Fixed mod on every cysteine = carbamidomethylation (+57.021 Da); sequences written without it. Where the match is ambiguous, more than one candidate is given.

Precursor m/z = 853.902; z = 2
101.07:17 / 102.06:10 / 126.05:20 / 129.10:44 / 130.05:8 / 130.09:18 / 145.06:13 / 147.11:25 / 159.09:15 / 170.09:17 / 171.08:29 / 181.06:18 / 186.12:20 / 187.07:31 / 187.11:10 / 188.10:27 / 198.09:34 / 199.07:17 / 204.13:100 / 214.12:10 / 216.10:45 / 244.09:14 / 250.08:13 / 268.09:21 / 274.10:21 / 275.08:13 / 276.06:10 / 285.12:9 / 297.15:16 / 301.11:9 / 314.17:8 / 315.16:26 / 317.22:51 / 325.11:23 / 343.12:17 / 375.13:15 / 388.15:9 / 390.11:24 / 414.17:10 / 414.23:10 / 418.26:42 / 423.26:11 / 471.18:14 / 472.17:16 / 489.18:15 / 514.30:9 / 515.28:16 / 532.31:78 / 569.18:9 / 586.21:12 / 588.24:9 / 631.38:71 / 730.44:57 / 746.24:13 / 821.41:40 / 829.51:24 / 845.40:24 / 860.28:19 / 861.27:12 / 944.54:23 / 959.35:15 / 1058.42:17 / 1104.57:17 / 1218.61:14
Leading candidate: QSSGENCDVVVNTLGK (99%)
Modified residues: only the fixed ones
Chemical formula: C68H115N21O28S
Calculated mass: 1705.7941 Da
Explained intensity: 81%
Bond coverage: 12 of 15
Source protein: Polymeric immunoglobulin receptor (PIGR, P01833)
Neutral mass: 1705.789 Da
Residues the ladder does not order: Q1-S2, S3-E5
Ions assigned:
101.07:17 "a1" / 102.06:10 "imm E" / 126.05:20 "unassigned" / 129.10:44 "y1-H2O" / 130.05:8 "unassigned" / 130.09:18 "y1-NH3" / 145.06:13 "int(SG)" / 147.11:25 "y1" / 159.09:15 "unassigned" / 170.09:17 "unassigned" / 171.08:29 "unassigned" / 181.06:18 "unassigned" / 186.12:20 "y2-H2O" / 187.07:31 "int(GE)" / 187.11:10 "y2-NH3" / 188.10:27 "a2" / 198.09:34 "b2-H2O" / 199.07:17 "b2-NH3" / 204.13:100 "y2" / 214.12:10 "int(VN)" / 216.10:45 "b2" / 244.09:14 "int(EN)" / 250.08:13 "unassigned" / 268.09:21 "unassigned" / 274.10:21 "int(SGE)" / 275.08:13 "int(NC)" / 276.06:10 "int(CD)" / 285.12:9 "b3-H2O" / 297.15:16 "int(VNT-H2O)" / 301.11:9 "int(GEN)" / 314.17:8 "int(DVV)" / 315.16:26 "int(VNT)" / 317.22:51 "y3" / 325.11:23 "unassigned" / 343.12:17 "b4-NH3" / 375.13:15 "int(CDV)" / 388.15:9 "int(SGEN)" / 390.11:24 "int(NCD)" / 414.17:10 "unassigned" / 414.23:10 "int(VVNT)" / 418.26:42 "y4" / 423.26:11 "unassigned" / 471.18:14 "b5-H2O" / 472.17:16 "b5-NH3" / 489.18:15 "int(NCDV)" / 514.30:9 "y5-H2O" / 515.28:16 "y5-NH3" / 532.31:78 "y5" / 569.18:9 "unassigned" / 586.21:12 "b6-NH3" / 588.24:9 "unassigned" / 631.38:71 "y6" / 730.44:57 "y7" / 746.24:13 "b7-NH3" / 821.41:40 "unassigned" / 829.51:24 "y8" / 845.40:24 "unassigned" / 860.28:19 "b8-H2O" / 861.27:12 "b8-NH3" / 944.54:23 "y9" / 959.35:15 "b9-H2O" / 1058.42:17 "b10-H2O" / 1104.57:17 "y10" / 1218.61:14 "y11"

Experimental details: The study's record names Mycobacterium tuberculosis and Homo sapiens. Sample details: extract: FASP tryptic digest. Digest: trypsin. Fragmentation by HCD; spectra measured on Q Exactive.